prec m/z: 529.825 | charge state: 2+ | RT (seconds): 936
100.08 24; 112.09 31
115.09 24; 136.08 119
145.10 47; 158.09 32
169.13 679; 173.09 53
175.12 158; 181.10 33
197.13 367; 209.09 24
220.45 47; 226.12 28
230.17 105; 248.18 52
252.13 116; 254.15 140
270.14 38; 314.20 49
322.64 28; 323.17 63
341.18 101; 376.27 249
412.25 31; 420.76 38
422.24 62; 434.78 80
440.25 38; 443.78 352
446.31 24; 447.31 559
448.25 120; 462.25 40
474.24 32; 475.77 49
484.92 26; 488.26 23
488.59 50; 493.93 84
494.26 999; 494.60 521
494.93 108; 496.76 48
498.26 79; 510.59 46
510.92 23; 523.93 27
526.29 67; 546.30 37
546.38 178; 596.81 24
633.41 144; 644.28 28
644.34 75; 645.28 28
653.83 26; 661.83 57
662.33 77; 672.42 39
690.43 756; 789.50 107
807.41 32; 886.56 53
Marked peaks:
145.10,a2
173.09,b2
230.17,intact tag
252.13,b3-18
254.15,int(PVG)
270.14,b3
341.18,int(PVGS)
376.27,y1
434.78,y7-18^2+
440.25,int(PVGSV)
443.78,y7^2+
447.31,y2
546.38,y3
633.41,y4
672.42,y5-18
690.43,y5
789.50,y6
886.56,y7
Putative peptide: ATPVGSVAK[TMT6plex] (near certain)
Modified residues: a TMT 6/10/11-plex tag on K9
Formula: C44[13C]4H84N11[15N]O14
Theoretical neutral mass: 1057.6334 Da
Share of listed intensity explained: 40%
Backbone bonds with an ion: 7 of 8
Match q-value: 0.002
Species: Oceanidesulfovibrio marinus
Neutral mass: 1057.635 Da
Stretches of unproven order: A1-T2

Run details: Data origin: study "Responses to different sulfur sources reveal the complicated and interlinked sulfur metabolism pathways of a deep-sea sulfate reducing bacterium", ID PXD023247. The sample was prepared from Oceanidesulfovibrio marinus. Recorded for this sample: run type: fraction series; strain: CS1; material: cells. Proteins were cut into peptides with trypsin. Spectra were recorded on Q Exactive Plus using HCD fragmentation.